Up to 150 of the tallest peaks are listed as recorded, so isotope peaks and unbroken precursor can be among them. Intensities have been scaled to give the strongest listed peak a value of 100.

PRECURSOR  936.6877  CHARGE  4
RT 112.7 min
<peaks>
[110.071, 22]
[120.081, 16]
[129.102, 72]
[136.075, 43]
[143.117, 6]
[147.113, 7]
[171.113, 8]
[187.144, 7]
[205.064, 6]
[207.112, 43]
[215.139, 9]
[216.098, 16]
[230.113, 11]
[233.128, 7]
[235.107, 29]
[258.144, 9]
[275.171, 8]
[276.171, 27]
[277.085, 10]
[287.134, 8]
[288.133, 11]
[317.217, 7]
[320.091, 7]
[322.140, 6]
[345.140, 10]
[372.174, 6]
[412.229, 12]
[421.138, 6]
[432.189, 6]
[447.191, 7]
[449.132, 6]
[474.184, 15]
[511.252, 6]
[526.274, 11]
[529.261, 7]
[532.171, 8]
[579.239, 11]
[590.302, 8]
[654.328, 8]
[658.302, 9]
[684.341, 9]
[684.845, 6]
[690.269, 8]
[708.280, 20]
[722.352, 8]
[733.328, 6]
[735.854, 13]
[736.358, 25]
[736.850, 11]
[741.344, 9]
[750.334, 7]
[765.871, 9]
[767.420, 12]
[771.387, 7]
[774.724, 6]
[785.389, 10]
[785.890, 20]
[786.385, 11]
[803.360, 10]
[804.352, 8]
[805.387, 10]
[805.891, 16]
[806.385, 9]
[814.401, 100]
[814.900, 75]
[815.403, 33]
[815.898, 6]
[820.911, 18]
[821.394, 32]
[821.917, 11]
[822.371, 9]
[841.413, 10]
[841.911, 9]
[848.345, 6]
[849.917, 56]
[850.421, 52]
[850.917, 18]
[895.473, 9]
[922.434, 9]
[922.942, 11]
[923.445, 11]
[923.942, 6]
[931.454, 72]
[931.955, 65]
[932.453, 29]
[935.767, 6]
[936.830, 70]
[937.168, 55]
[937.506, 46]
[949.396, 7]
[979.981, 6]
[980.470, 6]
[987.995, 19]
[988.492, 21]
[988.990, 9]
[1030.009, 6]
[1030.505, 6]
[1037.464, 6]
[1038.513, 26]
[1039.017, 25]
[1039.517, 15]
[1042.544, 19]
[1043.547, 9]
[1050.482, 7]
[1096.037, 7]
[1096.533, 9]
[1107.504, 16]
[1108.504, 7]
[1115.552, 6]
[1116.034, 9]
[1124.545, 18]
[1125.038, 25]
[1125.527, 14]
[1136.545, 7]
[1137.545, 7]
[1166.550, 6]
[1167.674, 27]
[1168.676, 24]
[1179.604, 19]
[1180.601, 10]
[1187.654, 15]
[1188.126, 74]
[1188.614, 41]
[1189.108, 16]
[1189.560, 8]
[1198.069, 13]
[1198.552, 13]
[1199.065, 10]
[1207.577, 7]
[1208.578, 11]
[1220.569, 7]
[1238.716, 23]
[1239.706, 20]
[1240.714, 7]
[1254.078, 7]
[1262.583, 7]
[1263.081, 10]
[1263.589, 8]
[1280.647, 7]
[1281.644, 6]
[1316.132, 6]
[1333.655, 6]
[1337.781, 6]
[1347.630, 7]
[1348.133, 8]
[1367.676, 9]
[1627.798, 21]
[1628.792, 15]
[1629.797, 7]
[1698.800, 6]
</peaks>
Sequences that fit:
1. AYSQEEITQGLEM(+15.99)GDTLYAPYSTHFQLQNHQK | 0.99
Modified residues: oxidation on M13; Chemical formula: C164H243N43O56S; Explained intensity: 65%; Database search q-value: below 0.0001; Organism: Mus musculus; Precursor neutral mass: 3742.722 Da
Ions assigned:
147.113 → y1
275.171 → y2
412.229 → y3
526.274 → y4
654.328 → y5
767.420 → y6
895.473 → y7
1042.544 → y8
1179.604 → y9
590.302 → y9^2
1280.647 → y10
1367.676 → y11
684.341 → y11^2
765.871 → y12^2
1627.798 → y13
814.401 → y13^2
849.917 → y14^2
931.454 → y15^2
987.995 → y16^2
1038.513 → y17^2
1096.037 → y18^2
1124.545 → y19^2
1198.069 → y20^2
1262.583 → y21^2
1347.630 → y23^2
235.107 → b2
322.140 → b3
579.239 → b5
708.280 → b6
1050.482 → b9
1107.504 → b10
1220.569 → b11
129.102 → y1-H2O
258.144 → y2-NH3
805.387 → y13-H2O^2
805.891 → y13-NH3^2
841.413 → y14-NH3^2
922.434 → y15-H2O^2
1030.009 → y17-NH3^2
1115.552 → y19-H2O^2
1116.034 → y19-NH3^2
1189.560 → y20-NH3^2
1254.078 → y21-NH3^2
432.189 → b4-H2O
690.269 → b6-H2O
803.360 → b7-H2O
804.352 → b7-NH3
207.112 → a2
143.117 → internal GL-CO
171.113 → internal GL
187.144 → internal IT-CO
205.064 → internal M(+15.99)G
215.139 → internal IT
216.098 → internal SQ
230.113 → internal TQ
277.085 → internal EM(+15.99)
287.134 → internal TQG
320.091 → internal M(+15.99)GD
345.140 → internal SQE
372.174 → internal EEI
421.138 → internal M(+15.99)GDT
447.191 → internal GLEM(+15.99)
449.132 → internal EM(+15.99)GD
474.184 → internal SQEE
733.328 → internal PYSTHF
110.071 → imm(H)
120.081 → imm(F)
136.075 → imm(Y)
684.845 → y11^2 13C
814.900 → y13^2 13C
815.403 → y13^2 13C2
815.898 → y13^2 13C3
841.911 → y14-NH3^2 13C
850.421 → y14^2 13C
850.917 → y14^2 13C2
922.942 → y15-H2O^2 13C
923.445 → y15-H2O^2 13C2
923.942 → y15-H2O^2 13C3
931.955 → y15^2 13C
932.453 → y15^2 13C2
988.492 → y16^2 13C
988.990 → y16^2 13C2
1030.505 → y17-NH3^2 13C
1039.017 → y17^2 13C
1039.517 → y17^2 13C2
1043.547 → y8 13C
1096.533 → y18^2 13C
1108.504 → b10 13C
1125.038 → y19^2 13C
1180.601 → y9 13C
1263.081 → y21^2 13C
1263.589 → y21^2 13C2
1281.644 → y10 13C
1348.133 → y23^2 13C
1628.792 → y13 13C
1629.797 → y13 13C2
Probable second peptide in the scan: ASFKPAEDLC(+57.02)TLHVAPILDNQAVAVK, 3+, precursor 936.50. Ions: y3 317.217, y11 1167.674, y12 1238.716, y13 1337.781

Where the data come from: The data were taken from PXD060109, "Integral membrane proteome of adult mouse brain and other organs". The sample was sourced from Mus musculus. Sample details: genotype: wild type; material: lung; extract: integral membrane fraction (carbonate-extracted); time: adult. The proteins underwent trypsin digestion.